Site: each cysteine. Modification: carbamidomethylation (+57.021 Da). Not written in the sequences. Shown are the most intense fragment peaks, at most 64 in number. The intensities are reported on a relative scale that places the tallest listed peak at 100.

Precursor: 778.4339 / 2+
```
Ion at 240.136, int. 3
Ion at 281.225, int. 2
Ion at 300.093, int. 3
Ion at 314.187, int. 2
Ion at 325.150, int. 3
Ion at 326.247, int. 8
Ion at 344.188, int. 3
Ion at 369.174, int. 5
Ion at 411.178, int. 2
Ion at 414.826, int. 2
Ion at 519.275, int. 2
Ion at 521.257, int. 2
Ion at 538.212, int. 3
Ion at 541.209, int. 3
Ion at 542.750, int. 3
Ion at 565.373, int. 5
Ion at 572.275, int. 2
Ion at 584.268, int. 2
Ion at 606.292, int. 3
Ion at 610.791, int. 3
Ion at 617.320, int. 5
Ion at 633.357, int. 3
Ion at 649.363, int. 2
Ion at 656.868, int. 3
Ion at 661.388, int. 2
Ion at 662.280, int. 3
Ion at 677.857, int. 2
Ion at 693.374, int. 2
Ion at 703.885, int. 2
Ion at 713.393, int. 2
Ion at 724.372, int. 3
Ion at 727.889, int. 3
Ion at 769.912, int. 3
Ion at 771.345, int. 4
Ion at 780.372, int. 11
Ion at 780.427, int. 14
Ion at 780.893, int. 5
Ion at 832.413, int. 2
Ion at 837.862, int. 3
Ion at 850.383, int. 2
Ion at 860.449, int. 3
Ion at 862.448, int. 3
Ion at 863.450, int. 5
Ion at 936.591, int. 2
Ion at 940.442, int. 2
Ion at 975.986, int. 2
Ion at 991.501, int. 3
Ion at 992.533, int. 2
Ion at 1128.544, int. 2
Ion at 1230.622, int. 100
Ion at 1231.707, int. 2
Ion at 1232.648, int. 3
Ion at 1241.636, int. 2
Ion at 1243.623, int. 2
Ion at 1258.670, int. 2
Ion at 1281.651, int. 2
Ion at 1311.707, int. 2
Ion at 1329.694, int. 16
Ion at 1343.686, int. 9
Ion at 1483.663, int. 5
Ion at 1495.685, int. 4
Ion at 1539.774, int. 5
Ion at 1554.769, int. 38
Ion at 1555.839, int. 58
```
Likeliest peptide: LLVPAAEGEDSLKK[+86.0368]
Assignment confidence: unlikely, 25%
Other contenders: nothing close
Observed mass: 1554.853 Da
Identified fragments: internal PAA at 240.136 | b3 at 326.247 | b6 at 565.373 | p-NH3²⁺ at 769.912 | y7 at 862.448 | y8 at 991.501 | y11 at 1230.622 | y12 at 1329.694

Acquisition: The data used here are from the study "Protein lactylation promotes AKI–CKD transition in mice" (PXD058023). Organism of origin: Mus musculus. Sample conditions: material: kidney. Protease used: trypsin. Spectrometer: timsTOF Pro. Fragment m/z values are singly charged equivalents where a charge could be assigned, and as recorded otherwise.